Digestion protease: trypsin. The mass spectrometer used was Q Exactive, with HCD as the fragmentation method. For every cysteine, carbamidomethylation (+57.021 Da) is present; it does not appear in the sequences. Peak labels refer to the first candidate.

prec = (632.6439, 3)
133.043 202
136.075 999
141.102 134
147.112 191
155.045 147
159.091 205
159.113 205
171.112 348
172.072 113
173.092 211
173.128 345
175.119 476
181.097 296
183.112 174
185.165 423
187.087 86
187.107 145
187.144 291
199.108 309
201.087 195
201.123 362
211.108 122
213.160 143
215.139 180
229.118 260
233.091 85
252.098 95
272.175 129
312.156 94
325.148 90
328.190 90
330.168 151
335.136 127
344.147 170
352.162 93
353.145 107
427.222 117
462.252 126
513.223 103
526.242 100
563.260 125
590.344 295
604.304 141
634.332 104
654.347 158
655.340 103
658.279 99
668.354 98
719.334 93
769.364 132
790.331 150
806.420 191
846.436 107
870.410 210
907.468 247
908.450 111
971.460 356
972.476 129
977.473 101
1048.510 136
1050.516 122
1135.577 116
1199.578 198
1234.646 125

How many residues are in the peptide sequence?
17 residues in total.

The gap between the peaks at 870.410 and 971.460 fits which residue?
Subtraction gives 101.050, which matches the residue mass of threonine (T) (101.048).

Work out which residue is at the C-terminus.
R (arginine).

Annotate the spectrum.
175.119 -> y1 +R; 526.242 -> y4 +GM[+15.9949]F; 654.347 -> y5 +K; 769.364 -> y6 +D; 870.410 -> y7 +T; 971.460 -> y8 +T; 1199.578 -> y10 +DL; 172.072 -> b2 +GN; 590.344 -> y5-64; 806.420 -> y7-64; 1135.577 -> y10-64; 1234.646 -> y11-64; 155.045 -> b2-17; 252.098 -> b3-17; 352.162 -> b4-18; 353.145 -> b4-17; 907.468 -> b9-18; 908.450 -> b9-17; 312.156 -> int. TVE-18; 330.168 -> int. TVE; 344.147 -> int. EVD; 427.222 -> int. PTVE

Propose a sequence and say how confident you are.
GNPTVEVDLTTDKGM[+15.9949]FR - firm

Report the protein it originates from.
Enolase (RRG08_027375, A0AAE0YL81), residues 16 to 32.

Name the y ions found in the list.
y1, y4, y5, y6, y7, y8 and y10.

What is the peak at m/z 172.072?
That's b2 at m/z 172.072, in other words the first 2 residues (GN), charge 1+.

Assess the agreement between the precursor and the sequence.
The calculated m/z comes out at 632.6438, for an error of +0.2 ppm.